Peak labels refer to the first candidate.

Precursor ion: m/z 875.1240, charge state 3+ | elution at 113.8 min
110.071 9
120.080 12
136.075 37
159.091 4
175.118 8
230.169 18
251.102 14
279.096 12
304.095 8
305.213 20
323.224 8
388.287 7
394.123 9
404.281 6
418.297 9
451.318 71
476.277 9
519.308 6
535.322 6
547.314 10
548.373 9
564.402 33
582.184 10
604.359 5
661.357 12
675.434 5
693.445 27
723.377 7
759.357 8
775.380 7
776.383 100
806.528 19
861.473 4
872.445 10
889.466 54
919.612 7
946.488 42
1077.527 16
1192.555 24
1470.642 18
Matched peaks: [(451.318, "y1 +K[+304.2071]"), (564.402, "y2 +L"), (693.445, "y3 +E"), (806.528, "y4 +L"), (919.612, "y5 +L"), (476.277, "b2 +[+304.2071]-GN"), (547.314, "b3 +A"), (661.357, "b4 +N"), (776.383, "b5 +D"), (889.466, "b6 +I"), (946.488, "b7 +G"), (1077.527, "b8 +M"), (1192.555, "b9 +D"), (1470.642, "b11 +YD"), (675.434, "y3-H2O"), (759.357, "b5-NH3"), (872.445, "b6-NH3"), (861.473, "a6"), (251.102, "internal-DY-CO"), (279.096, "internal-DY"), (304.095, "internal-GMD"), (394.123, "internal-DYD"), (136.075, "immonium Y"), (305.213, "tag ion")]
Best hit: [+304.2071]-GNANDIGMDYDYALLELK[+304.2071] - 0.99
Modified residues: a TMTpro tag on the N-terminus and a TMTpro tag on K18
Chemical formula: C104[13C]14H185N23[15N]4O37S
Calculated monoisotopic mass: 2622.3496 Da
Protein: Serine protease 23 (Prss23, Q9D6X6)
Taxon: Mus musculus
Observed mass: 2622.350 Da
Residues the ladder does not order: G1-N2, Y10-D11, Y12-A13

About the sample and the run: Sample source (organism): Mus musculus. Sample conditions: material: chondrocytes; extract: total protein (unenriched); fraction: 11. Digested with trypsin. The instrument in this experiment was Orbitrap Fusion Lumos.